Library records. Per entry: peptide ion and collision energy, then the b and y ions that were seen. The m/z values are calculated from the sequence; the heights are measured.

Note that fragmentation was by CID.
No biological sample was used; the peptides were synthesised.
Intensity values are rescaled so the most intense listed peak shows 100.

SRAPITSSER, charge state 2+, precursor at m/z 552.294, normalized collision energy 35
• 175.119 — 45 y1,
• 244.140 — 30 b2,
• 263.161 — 2 b5++,
• 290.140 — 1 y5++,
• 304.162 — 13 y2,
• 313.685 — 2 b6++,
• 315.178 — 12 b3,
• 346.682 — 1 y6++,
• 357.201 — 5 b7++,
• 391.194 — 11 y3,
• 395.209 — 22 y7++,
• 430.727 — 8 y8++,
• 465.238 — 1 b9++,
• 478.226 — 11 y4,
• 525.314 — 62 b5,
• 579.273 — 47 y5,
• 626.362 — 28 b6,
• 692.357 — 18 y6,
• 713.394 — 17 b7,
• 789.410 — 68 y7,
• 800.426 — 18 b8,
• 860.447 — 77 y8,
• 929.469 — 100 b9

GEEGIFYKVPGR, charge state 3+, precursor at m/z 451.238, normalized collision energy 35
• 165.100 — 1 y3++,
• 175.119 — 1 y1,
• 187.071 — 13 b2,
• 214.634 — 1 y4++,
• 232.140 — 1 y2,
• 278.682 — 1 y5++,
• 316.114 — 2 b3,
• 329.193 — 6 y3,
• 360.214 — 1 y6++,
• 373.135 — 1 b4,
• 428.262 — 1 y4,
• 433.748 — 4 y7++,
• 462.727 — 1 b8++,
• 486.219 — 1 b5,
• 490.290 — 1 y8++,
• 512.261 — 4 b9++,
• 518.801 — 13 y9++,
• 583.322 — 100 y10++,
• 589.298 — 1 b11++,
• 633.288 — 1 b6,
• 719.420 — 1 y6,
• 796.351 — 1 b7,
• 924.446 — 1 b8,
• 1023.515 — 1 b9

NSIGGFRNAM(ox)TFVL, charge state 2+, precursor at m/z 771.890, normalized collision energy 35
• 231.170 — 1 y2,
• 315.166 — 2 b3,
• 372.188 — 1 b4,
• 378.239 — 1 y3,
• 429.209 — 1 b5,
• 459.233 — 1 b9++,
• 479.286 — 2 y4,
• 484.255 — 1 y8++,
• 532.751 — 1 b10++,
• 583.275 — 5 b11++,
• 586.300 — 1 y10++,
• 614.811 — 1 y11++,
• 626.322 — 4 y5,
• 656.809 — 53 b12++,
• 671.353 — 4 y12++,
• 697.359 — 89 y6,
• 706.343 — 100 b13++,
• 714.869 — 4 y13++,
• 732.379 — 4 b7,
• 811.402 — 1 y7,
• 846.422 — 2 b8,
• 917.459 — 4 b9,
• 967.503 — 3 y8,
• 1064.494 — 8 b10,
• 1114.571 — 2 y9,
• 1165.542 — 5 b11,
• 1171.593 — 1 y10,
• 1228.614 — 5 y11,
• 1312.610 — 7 b12,
• 1341.698 — 1 y12,
• 1411.679 — 1 b13

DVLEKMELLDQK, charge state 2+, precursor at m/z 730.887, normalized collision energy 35
• 215.103 — 6 b2,
• 275.171 — 28 y2,
• 328.187 — 9 b3,
• 373.208 — 3 y6++,
• 390.198 — 21 y3,
• 423.207 — 1 b7++,
• 457.229 — 11 b4,
• 502.776 — 10 y8++,
• 503.282 — 17 y4,
• 567.297 — 10 y9++,
• 585.324 — 4 b5,
• 593.805 — 1 b10++,
• 616.366 — 25 y5,
• 623.839 — 53 y10++,
• 657.834 — 1 b11++,
• 673.373 — 40 y11++,
• 716.365 — 12 b6,
• 745.409 — 19 y6,
• 845.407 — 15 b7,
• 876.450 — 64 y7,
• 958.491 — 19 b8,
• 1004.544 — 46 y8,
• 1071.575 — 34 b9,
• 1133.587 — 27 y9,
• 1186.602 — 100 b10,
• 1246.671 — 11 y10,
• 1314.661 — 8 b11

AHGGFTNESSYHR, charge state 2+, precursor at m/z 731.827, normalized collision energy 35
• 209.103 — 8 b2,
• 266.125 — 4 b3,
• 286.135 — 1 b6++,
• 312.178 — 4 y2,
• 323.146 — 2 b4,
• 343.156 — 1 b7++,
• 446.699 — 1 y7++,
• 470.215 — 10 b5,
• 475.241 — 5 y3,
• 494.710 — 1 b10++,
• 497.223 — 1 y8++,
• 562.273 — 8 y4,
• 570.757 — 1 y9++,
• 571.262 — 5 b6,
• 576.241 — 1 b11++,
• 599.268 — 1 y10++,
• 627.779 — 50 y11++,
• 644.771 — 1 b12++,
• 649.305 — 23 y5,
• 685.305 — 6 b7,
• 696.308 — 47 y12++,
• 778.348 — 10 y6,
• 814.348 — 14 b8,
• 892.391 — 17 y7,
• 901.380 — 4 b9,
• 988.412 — 3 b10,
• 993.438 — 31 y8,
• 1140.507 — 9 y9,
• 1151.475 — 6 b11,
• 1197.528 — 19 y10,
• 1254.550 — 100 y11,
• 1288.534 — 11 b12